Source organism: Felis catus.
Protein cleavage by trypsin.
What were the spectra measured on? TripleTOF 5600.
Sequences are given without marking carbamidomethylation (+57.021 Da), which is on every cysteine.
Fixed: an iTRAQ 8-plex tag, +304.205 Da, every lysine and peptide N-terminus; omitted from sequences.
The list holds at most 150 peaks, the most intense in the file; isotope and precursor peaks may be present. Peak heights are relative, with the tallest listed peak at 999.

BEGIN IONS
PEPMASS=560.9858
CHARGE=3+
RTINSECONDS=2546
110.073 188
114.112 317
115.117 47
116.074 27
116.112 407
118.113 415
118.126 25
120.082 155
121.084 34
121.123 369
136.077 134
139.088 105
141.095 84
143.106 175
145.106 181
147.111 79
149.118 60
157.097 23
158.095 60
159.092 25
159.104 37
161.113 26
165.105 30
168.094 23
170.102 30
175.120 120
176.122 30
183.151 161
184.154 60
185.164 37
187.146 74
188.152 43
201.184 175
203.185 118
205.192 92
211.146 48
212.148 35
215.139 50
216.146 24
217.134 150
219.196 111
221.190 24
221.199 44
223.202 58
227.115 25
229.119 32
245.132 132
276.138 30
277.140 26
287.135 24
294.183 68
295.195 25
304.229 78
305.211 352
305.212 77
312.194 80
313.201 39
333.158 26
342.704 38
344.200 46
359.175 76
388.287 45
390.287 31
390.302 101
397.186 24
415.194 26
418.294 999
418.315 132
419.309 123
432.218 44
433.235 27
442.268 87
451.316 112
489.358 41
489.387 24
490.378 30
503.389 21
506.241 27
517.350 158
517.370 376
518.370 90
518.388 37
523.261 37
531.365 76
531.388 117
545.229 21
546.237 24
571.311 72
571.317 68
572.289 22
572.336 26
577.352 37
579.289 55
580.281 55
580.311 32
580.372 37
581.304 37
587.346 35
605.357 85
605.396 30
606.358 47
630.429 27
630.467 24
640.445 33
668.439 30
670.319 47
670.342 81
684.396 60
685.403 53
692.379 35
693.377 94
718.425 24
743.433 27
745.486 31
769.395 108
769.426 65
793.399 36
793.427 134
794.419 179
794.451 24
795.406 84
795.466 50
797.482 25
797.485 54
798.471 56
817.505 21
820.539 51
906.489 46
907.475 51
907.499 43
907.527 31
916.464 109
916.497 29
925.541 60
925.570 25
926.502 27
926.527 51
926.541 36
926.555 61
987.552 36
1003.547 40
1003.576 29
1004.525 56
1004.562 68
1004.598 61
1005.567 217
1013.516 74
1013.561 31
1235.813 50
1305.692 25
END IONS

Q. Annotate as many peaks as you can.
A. 175.120 = y1, 523.261 = y4, 670.342 = y5, 769.395 = y6, 916.464 = y7, 1013.516 = y8, 418.294 = b1, 531.388 = b2, 668.439 = b3, 158.095 = y1-NH3, 506.241 = y4-NH3, 390.302 = a1, 503.389 = a2, 640.445 = a3, 333.158 = internal FGQ, 110.073 = imm. H, 136.077 = imm. Y, 305.212 = tag ion, 114.112 = reporter ion, 115.117 = reporter ion, 116.112 = reporter ion, 118.113 = reporter ion, 176.122 = y1 isotope

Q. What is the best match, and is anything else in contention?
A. LLHPFVFGQYR
How sure: firm, 99%

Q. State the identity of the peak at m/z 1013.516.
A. Identity of m/z 1013.516: y8 - the last 8 residues (PFVFGQYR), charge 1+.

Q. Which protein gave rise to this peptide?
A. DENN domain containing 10 (DENND10, A0ABI7WSL8), residues 88 to 98.